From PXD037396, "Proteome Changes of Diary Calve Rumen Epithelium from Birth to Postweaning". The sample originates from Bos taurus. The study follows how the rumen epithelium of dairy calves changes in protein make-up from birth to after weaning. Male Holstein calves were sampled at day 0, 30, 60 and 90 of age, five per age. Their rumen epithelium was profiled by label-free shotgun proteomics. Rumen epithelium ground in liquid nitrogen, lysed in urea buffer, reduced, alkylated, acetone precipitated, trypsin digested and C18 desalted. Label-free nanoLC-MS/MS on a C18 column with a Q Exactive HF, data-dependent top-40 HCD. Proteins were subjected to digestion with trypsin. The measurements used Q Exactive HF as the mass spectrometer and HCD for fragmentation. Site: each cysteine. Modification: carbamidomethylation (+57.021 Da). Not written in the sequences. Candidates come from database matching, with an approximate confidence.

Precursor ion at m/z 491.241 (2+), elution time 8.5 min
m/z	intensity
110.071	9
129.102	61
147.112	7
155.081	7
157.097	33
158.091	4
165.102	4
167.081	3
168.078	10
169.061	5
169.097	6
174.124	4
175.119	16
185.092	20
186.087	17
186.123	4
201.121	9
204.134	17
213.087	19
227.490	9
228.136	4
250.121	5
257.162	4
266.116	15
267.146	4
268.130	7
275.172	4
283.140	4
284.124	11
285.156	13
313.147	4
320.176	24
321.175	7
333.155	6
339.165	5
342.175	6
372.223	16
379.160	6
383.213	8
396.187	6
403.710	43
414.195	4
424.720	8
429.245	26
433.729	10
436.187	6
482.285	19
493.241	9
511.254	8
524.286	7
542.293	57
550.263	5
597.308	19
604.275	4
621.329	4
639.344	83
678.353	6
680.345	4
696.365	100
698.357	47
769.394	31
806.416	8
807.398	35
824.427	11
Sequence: DPATDVAHR (99%)
PTMs: none | Elemental formula: C40H64N14O15 | Theoretical neutral mass: 980.4676 Da | Share of listed intensity explained: 25% | Source protein: Protein-glutamine gamma-glutamyltransferase E (TGM3, A6QP57) | Taxon: Bos taurus | Order taken from the database: A7-H8
Ion assignments:
110.071	9	immonium H
129.102	61	n/a
147.112	7	n/a
155.081	7	n/a
157.097	33	n/a
158.091	4	y1-NH3
165.102	4	n/a
167.081	3	n/a
168.078	10	n/a
169.061	5	n/a
169.097	6	n/a
174.124	4	n/a
175.119	16	y1
185.092	20	a2
186.087	17	n/a
186.123	4	n/a
201.121	9	n/a
204.134	17	n/a
213.087	19	b2
227.490	9	n/a
228.136	4	n/a
250.121	5	n/a
257.162	4	n/a
266.116	15	b3-H2O
267.146	4	n/a
268.130	7	n/a
275.172	4	n/a
283.140	4	n/a
284.124	11	b3
285.156	13	n/a
313.147	4	n/a
320.176	24	n/a
321.175	7	n/a
333.155	6	n/a
339.165	5	n/a
342.175	6	n/a
372.223	16	n/a
379.160	6	n/a
383.213	8	y3
396.187	6	n/a
403.710	43	n/a
414.195	4	n/a
424.720	8	y8-H2O(2+)
429.245	26	n/a
433.729	10	y8(2+)
436.187	6	n/a
482.285	19	y4
493.241	9	n/a
511.254	8	n/a
524.286	7	n/a
542.293	57	n/a
550.263	5	n/a
597.308	19	y5
604.275	4	n/a
621.329	4	n/a
639.344	83	n/a
678.353	6	n/a
680.345	4	y6-H2O
696.365	100	n/a
698.357	47	y6
769.394	31	y7
806.416	8	n/a
807.398	35	n/a
824.427	11	n/a